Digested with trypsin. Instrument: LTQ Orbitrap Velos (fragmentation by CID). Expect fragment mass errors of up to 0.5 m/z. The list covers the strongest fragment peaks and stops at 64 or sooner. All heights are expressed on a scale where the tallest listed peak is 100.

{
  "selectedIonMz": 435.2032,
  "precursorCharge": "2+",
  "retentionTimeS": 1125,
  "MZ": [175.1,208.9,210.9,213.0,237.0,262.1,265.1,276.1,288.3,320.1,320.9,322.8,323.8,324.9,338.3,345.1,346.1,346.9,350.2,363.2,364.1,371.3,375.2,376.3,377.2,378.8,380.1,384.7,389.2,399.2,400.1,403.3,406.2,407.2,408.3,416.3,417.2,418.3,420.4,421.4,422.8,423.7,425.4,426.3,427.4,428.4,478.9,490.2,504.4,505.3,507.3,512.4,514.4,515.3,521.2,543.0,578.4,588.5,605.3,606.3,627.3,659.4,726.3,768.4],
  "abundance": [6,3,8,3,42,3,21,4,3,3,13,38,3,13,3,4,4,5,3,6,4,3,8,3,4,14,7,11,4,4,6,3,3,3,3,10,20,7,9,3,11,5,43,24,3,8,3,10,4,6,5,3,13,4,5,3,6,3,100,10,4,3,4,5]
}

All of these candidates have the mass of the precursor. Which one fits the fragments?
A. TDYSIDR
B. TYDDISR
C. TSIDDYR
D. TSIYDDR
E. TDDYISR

The answer is B.

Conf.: 99%
Labelled peaks:
* 175.1 = y1
* 262.1 = y2
* 375.2 = y3
* 490.2 = y4
* 605.3 = y5
* 768.4 = y6
* 384.7 = y6^2
* 265.1 = b2
* 380.1 = b3
* 237.0 = a2
* 606.3 = y5 isotope